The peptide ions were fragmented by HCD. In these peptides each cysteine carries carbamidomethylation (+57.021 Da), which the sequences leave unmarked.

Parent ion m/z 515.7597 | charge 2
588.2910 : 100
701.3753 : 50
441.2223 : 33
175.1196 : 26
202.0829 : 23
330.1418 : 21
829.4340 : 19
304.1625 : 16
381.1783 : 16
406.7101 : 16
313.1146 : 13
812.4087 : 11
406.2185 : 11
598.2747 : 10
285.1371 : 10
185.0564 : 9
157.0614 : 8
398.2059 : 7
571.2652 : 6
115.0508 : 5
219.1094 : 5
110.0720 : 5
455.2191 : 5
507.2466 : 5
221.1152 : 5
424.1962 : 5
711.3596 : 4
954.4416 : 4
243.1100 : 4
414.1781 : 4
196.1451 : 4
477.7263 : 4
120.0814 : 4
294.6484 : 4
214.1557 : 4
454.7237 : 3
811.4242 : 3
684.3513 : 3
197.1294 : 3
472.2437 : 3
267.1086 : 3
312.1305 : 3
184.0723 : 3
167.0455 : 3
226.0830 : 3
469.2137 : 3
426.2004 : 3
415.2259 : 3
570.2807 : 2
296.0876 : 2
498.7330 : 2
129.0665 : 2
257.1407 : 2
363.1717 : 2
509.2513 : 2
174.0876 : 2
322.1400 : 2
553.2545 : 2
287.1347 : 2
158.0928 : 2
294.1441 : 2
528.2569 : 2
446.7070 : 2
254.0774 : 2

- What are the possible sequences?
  {"SNQIFHER": 0.99}

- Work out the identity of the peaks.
  175.12: y1
304.16: y2
441.22: y3
588.29: y4
294.65: y4 2+
701.38: y5
829.43: y6
472.24: y7 2+
202.08: b2
330.14: b3
158.09: y1-NH3
287.13: y2-NH3
424.20: y3-NH3
570.28: y4-H2O
571.27: y4-NH3
684.35: y5-NH3
811.42: y6-H2O
812.41: y6-NH3
406.22: y6-H2O 2+
406.71: y6-NH3 2+
184.07: b2-H2O
185.06: b2-NH3
312.13: b3-H2O
313.11: b3-NH3
426.20: b4-NH3
174.09: a2
507.25: parent-NH3 2+
243.11: NQ internal
257.14: FH-CO internal
267.11: HE internal
285.14: FH internal
414.18: FHE internal
110.07: H immonium
120.08: F immonium